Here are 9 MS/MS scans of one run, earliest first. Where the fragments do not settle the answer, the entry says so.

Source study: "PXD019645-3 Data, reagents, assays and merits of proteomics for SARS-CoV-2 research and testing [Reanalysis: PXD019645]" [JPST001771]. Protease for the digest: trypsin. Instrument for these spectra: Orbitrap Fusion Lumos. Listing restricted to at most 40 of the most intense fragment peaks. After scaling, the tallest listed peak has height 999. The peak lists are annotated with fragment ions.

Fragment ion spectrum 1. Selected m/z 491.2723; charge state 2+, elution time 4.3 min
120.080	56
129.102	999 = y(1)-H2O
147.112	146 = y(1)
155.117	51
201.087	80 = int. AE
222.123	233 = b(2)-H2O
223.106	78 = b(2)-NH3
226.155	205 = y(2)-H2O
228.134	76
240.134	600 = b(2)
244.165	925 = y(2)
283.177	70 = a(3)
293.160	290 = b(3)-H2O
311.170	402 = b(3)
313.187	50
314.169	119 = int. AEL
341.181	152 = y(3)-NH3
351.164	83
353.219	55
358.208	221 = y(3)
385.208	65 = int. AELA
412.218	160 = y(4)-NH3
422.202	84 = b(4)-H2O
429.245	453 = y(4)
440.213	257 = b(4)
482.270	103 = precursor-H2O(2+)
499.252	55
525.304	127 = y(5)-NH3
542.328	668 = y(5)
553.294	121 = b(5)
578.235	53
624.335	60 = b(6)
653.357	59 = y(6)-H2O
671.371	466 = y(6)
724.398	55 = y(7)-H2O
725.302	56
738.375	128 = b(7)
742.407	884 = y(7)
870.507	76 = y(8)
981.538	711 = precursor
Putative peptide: (-17.03)-QKAELANPK
Probability correct: 99%

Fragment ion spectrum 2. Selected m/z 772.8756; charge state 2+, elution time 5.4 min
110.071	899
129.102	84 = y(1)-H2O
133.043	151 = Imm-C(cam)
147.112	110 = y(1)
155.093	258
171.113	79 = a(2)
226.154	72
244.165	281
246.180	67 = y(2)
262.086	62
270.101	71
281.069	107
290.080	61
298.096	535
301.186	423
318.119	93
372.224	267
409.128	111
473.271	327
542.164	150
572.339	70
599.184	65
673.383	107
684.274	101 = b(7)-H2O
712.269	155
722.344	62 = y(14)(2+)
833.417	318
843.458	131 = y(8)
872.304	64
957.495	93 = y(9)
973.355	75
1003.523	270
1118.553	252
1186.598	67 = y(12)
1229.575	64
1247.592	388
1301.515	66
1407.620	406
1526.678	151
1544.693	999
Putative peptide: TPC(+57.02)GTANGPVNTEVK
Probability correct: 90%
Likely co-fragmented peptide: HC(+57.02)EDGIC(+57.02)TVTAGPK (2+, m/z 772.84): 244.165 = y(2); 298.096 = b(2); 301.186 = y(3); 372.224 = y(4); 473.271 = y(5); 542.164 = b(4); 572.339 = y(6); 599.184 = b(5); 673.383 = y(7); 712.269 = b(6); 833.417 = y(8); 872.304 = b(7); 1003.523 = y(10); 1118.553 = y(11); 1247.592 = y(12); 1301.515 = b(12); 1407.620 = y(13)

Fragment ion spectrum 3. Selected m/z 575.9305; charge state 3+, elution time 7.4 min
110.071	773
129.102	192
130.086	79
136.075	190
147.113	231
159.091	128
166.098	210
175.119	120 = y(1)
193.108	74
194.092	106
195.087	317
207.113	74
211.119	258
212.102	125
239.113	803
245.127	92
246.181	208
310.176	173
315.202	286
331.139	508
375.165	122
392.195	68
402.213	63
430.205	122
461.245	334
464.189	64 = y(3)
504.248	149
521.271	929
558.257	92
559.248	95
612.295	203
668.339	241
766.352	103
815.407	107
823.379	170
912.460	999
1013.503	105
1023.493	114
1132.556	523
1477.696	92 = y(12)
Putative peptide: TM(+15.99)ENVDSLDKLEC(+57.02)R
Probability correct: 60%

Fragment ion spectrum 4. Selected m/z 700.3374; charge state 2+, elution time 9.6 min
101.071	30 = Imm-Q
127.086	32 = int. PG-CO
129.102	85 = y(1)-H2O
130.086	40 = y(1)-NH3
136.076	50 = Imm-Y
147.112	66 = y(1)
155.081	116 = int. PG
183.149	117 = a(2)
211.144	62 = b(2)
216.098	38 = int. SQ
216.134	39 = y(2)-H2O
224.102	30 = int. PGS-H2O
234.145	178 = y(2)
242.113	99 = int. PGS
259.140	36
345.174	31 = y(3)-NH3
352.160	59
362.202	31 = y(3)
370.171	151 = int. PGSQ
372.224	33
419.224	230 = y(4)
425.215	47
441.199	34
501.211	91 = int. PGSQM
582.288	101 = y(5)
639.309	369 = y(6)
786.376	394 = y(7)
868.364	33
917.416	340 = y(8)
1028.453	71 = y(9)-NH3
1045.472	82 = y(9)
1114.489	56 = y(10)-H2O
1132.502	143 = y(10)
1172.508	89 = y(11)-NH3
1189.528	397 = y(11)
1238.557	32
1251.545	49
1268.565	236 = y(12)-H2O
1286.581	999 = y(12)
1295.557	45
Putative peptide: LPGSQMFGYGQSK
Probability correct: 99%

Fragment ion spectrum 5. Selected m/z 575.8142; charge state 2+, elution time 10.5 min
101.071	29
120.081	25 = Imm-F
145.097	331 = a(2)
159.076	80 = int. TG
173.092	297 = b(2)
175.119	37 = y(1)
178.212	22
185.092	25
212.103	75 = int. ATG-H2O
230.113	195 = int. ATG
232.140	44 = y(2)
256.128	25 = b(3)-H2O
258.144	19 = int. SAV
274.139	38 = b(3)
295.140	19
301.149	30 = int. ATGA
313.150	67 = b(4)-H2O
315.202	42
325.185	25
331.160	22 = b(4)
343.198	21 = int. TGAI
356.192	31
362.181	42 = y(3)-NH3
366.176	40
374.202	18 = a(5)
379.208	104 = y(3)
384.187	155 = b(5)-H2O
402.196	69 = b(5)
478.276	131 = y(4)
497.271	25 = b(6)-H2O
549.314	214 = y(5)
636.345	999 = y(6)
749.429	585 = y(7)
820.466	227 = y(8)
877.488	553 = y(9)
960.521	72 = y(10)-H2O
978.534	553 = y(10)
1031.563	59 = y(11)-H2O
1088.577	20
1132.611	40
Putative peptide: TATGAISAVFGR
Probability correct: 99%

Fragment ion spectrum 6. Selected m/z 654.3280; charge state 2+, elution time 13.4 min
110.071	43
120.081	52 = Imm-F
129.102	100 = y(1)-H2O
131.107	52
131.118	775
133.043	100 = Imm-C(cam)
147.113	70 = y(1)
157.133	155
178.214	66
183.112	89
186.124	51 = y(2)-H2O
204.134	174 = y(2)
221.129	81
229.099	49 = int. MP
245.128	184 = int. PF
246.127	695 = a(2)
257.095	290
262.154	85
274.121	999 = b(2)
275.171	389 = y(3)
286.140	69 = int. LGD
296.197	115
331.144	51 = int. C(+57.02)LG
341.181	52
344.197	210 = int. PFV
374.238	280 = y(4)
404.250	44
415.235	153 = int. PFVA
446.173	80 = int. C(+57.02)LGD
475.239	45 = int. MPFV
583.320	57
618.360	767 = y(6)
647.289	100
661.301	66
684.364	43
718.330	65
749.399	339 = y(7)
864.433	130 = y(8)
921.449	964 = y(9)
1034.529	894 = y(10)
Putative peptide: LC(+57.02)LGDMPFVAGK
Probability correct: 99%

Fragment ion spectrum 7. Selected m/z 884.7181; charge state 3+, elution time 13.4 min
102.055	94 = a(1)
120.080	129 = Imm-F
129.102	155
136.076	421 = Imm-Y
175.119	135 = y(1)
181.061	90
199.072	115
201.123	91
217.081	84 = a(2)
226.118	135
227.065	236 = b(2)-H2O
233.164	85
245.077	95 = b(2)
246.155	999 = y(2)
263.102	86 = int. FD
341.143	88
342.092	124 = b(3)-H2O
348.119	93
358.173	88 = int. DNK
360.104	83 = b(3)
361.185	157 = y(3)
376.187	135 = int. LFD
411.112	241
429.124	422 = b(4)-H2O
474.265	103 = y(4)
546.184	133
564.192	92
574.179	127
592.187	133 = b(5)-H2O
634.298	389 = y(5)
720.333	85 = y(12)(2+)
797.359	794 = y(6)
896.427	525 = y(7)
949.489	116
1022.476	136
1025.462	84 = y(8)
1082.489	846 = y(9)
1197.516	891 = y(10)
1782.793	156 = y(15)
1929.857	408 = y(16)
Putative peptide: EDDSYLFDLDNKDGEVYC(+57.02)IDAR
Probability correct: 99%

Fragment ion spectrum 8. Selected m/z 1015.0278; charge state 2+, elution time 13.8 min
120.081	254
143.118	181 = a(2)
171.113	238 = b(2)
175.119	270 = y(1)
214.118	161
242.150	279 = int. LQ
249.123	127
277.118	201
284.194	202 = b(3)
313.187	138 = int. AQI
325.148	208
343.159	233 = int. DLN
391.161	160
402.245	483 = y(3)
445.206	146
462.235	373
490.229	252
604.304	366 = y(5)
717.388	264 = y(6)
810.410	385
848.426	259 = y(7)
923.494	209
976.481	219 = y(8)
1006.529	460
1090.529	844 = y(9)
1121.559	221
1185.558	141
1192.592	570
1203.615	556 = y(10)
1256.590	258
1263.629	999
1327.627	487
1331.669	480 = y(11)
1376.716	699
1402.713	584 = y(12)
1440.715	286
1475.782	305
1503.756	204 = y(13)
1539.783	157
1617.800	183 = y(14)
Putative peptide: AVLQNTAQINQMLSDLNR
Probability correct: 99%

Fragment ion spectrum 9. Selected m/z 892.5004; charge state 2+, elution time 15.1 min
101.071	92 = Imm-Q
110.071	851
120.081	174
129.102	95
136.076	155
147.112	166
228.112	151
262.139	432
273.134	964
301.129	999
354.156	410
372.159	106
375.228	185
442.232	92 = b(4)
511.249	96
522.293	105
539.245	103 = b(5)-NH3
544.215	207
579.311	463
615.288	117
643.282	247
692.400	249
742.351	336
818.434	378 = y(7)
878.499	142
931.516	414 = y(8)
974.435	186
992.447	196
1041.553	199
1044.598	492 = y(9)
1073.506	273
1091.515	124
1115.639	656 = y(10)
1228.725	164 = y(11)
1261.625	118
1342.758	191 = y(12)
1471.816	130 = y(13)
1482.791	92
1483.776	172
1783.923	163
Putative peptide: ALQENLALLTQTLAER
Probability correct: 90%